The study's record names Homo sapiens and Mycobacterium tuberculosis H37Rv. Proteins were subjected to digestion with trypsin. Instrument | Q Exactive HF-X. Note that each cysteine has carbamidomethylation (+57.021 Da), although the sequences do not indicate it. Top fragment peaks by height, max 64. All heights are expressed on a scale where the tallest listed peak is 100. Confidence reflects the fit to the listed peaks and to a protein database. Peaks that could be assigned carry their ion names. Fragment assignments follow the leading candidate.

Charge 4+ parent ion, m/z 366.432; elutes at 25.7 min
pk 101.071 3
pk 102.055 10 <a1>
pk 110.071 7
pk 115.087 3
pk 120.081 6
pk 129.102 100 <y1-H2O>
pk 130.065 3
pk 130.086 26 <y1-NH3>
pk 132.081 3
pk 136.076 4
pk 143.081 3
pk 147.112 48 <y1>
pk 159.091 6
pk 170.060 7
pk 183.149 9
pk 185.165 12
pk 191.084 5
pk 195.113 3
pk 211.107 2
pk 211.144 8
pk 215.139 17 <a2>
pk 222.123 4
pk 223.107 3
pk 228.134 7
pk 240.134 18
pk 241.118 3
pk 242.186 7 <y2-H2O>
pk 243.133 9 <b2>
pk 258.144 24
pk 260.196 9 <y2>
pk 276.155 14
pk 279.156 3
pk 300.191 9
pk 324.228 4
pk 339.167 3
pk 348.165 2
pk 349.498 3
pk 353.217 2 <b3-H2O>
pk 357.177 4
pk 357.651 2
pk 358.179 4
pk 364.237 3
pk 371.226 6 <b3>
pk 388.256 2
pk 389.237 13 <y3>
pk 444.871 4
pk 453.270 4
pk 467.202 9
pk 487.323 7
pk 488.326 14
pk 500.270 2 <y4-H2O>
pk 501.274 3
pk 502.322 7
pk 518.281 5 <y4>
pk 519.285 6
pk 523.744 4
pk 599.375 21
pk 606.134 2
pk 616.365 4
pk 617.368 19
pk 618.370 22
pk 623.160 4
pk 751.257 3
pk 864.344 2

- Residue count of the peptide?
  12 residues in total.

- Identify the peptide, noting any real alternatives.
    ELKCGDLEEELK: 99%